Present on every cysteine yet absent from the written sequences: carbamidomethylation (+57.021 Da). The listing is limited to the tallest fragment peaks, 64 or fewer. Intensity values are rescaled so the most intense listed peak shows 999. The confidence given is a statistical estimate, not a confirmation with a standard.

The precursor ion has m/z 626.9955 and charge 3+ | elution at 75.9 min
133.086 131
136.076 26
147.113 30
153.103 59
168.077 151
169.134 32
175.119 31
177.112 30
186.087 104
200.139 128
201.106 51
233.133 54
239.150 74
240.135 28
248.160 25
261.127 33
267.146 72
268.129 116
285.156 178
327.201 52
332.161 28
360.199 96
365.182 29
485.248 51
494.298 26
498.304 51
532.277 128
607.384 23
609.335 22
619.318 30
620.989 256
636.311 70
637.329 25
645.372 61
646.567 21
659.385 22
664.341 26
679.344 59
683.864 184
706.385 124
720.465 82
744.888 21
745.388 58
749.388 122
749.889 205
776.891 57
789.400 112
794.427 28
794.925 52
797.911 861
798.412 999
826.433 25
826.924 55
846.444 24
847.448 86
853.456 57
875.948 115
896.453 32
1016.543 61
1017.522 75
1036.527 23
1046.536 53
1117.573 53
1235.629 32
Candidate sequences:
#1 QGVPMNSLRFLFEGQR 99%
Molecular formula: C83H131N25O23S
Monoisotopic mass: 1877.9570 Da
Error: +4.1 ppm
Share of listed intensity explained: 62%
Organism: Homo sapiens
Order not fixed by the main ion series: P4-M5, N6-R9, F12-E13, G14-Q15
Peak assignments: 175.119 y1; 360.199 y3; 636.311 y5; 749.388 y6; 896.453 y7; 683.864 y11(2+); 797.911 y13(2+); 532.277 y13(3+); 847.448 y14(2+); 875.948 y15(2+); 186.087 b2; 285.156 b3; 789.400 y13-NH3(2+); 168.077 b2-H2O; 267.146 b3-H2O; 268.129 b3-NH3; 365.182 b4-NH3; 620.989 parent-H2O(3+); 798.412 y13(2+) M+1

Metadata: The sample was sourced from Homo sapiens. Sample details: strain: U2OS; treatment: hydroxyurea; time: 2 h; extract: His10-SUMO-2 conjugate purification (denaturing). Protein digestion was performed with trypsin. Fragmentation used: HCD.